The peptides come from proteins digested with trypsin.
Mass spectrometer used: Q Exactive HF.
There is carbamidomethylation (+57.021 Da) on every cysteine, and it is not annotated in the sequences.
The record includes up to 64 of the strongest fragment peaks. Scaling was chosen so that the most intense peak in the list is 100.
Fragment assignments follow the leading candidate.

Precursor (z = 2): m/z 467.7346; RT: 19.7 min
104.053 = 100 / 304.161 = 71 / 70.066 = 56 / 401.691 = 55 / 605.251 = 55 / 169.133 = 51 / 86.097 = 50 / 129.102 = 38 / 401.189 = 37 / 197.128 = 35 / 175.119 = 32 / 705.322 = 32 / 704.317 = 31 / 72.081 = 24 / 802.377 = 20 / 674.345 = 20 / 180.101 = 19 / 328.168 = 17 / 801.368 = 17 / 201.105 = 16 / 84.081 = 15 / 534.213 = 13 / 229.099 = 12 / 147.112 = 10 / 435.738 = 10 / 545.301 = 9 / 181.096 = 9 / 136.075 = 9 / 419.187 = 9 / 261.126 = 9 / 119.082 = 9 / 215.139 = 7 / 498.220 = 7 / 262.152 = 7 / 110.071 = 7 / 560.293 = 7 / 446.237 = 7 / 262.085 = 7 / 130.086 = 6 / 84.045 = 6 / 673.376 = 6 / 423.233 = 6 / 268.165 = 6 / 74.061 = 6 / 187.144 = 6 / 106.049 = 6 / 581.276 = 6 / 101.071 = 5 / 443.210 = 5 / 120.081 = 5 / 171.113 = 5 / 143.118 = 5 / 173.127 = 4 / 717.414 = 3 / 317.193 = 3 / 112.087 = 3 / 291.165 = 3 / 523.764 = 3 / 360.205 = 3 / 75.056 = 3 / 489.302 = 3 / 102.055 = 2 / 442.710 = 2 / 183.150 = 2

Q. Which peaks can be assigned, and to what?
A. 175.12 = y1 +R | 317.19 = y3 +AA | 446.24 = y4 +E | 545.30 = y5 +V | 674.35 = y6 +E | 261.13 = b2 +LM[Oxidation] | 197.13 = b2-CH4SO | 435.74 = parent-CH4SO(2+) | 72.08 = immonium V | 84.05 = immonium E-H2O | 86.10 = immonium L/I | 102.06 = immonium E | 104.05 = immonium M | 112.09 = immonium R-NH3

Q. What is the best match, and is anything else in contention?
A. LM[Oxidation]EVEAAR
Estimated confidence: 0.98

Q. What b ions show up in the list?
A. b2.

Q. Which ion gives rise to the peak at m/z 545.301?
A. That peak, m/z 545.301, is y5: the last 5 residues (VEAAR), charge 1+.

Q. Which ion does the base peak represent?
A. Assignment for m/z 104.053: immonium M, i.e. the immonium ion of methionine.